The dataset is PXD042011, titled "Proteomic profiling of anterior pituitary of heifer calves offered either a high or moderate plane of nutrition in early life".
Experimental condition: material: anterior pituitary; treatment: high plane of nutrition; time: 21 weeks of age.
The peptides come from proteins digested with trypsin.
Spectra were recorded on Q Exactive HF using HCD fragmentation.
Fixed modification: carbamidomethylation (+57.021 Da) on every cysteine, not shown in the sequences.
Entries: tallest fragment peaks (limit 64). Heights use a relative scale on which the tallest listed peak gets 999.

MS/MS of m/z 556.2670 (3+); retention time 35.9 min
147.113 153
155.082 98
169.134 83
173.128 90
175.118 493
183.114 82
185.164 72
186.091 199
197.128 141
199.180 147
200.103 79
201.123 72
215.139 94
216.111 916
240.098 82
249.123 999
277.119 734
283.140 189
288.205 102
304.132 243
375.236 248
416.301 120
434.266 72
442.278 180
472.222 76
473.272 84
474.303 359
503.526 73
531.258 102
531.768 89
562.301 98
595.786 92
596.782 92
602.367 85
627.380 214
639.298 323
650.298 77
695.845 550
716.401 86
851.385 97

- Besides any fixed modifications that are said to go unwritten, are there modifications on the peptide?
  No reportable modification.

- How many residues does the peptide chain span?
  14 residues.

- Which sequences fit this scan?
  {"FELSESCSERPGLR": 0.99}

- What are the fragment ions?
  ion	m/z
a2	249.12
b2	277.12
y12++	695.85
y1	175.12
y11++	639.30
y4	442.28
y9++	531.26
y2	288.21
int PG	155.08
y10++	595.79
int LS-CO	173.13
int LS-H2O	183.11
int LS	201.12

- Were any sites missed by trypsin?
  No missed sites.